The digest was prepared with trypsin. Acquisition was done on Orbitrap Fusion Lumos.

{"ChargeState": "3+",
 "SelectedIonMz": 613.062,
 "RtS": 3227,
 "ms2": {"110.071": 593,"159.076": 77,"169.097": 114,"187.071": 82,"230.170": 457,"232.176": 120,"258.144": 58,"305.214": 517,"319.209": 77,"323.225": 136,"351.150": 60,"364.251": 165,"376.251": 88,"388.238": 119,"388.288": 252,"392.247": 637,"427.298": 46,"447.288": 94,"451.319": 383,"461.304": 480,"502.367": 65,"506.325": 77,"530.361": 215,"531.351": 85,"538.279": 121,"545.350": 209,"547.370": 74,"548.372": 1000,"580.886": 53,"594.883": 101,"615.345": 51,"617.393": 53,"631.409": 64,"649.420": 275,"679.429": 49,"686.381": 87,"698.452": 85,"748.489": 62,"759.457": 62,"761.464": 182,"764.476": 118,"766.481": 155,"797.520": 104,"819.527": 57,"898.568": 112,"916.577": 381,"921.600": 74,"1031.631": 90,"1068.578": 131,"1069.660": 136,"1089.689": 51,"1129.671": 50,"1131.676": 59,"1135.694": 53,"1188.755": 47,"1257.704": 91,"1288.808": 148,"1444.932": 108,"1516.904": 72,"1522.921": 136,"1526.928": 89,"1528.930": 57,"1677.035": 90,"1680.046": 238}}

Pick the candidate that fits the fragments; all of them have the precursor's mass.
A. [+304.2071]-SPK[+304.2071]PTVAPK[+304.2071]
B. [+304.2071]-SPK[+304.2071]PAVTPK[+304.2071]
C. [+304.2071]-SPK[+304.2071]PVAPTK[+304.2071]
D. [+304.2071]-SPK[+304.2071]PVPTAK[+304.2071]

(B)

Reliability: 99%
Interpreted peaks:
169.097 int(PA)
305.214 cleaved tag
364.251 a1+
392.247 b1+
451.319 y1+
461.304 b3++
530.361 y2-H2O+
531.351 y2-NH3+
545.350 b5++
548.372 y2+
594.883 b6++
631.409 y3-H2O+
649.420 y3+
698.452 int(PK[+304.2071]PA)
748.489 y4+
797.520 int(PK[+304.2071]PAV)
819.527 y5+
898.568 y6-H2O+
916.577 y6+
921.600 b3+
1089.689 b5+
1188.755 b6+